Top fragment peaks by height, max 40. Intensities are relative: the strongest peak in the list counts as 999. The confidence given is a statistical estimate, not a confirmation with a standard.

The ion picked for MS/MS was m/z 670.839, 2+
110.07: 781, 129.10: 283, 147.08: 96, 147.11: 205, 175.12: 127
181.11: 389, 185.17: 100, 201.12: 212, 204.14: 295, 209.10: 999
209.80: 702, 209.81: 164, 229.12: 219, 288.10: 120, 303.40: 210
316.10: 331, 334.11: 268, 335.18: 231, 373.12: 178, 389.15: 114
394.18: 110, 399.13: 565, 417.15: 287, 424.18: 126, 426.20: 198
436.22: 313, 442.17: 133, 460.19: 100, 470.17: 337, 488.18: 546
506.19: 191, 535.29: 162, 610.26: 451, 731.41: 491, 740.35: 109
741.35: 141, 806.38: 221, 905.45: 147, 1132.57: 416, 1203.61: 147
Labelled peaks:
209.10 → b2+
110.07 → H immonium
731.41 → y7+
610.26 → b7+
1132.57 → y12+
181.11 → a2+
436.22 → y4+
204.14 → y2+
129.10 → y1-H2O+
335.18 → y3+
806.38 → b9+
201.12 → internal VT
147.11 → y1+
535.29 → y5+
905.45 → b10+
1203.61 → y13+
394.18 → b5+
Top hit: HAGGATDPVVTMGK (99%)
Mods: none
Bonds covered: 9 of 13
Observed mass: 1339.663 Da

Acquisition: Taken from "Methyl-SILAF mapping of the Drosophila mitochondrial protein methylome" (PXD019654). Source species: Drosophila melanogaster. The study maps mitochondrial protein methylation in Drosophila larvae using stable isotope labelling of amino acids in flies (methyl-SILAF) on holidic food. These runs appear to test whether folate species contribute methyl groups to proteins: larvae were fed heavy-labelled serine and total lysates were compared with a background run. Enzymatic digestion was performed using trypsin. Acquired with HCD fragmentation.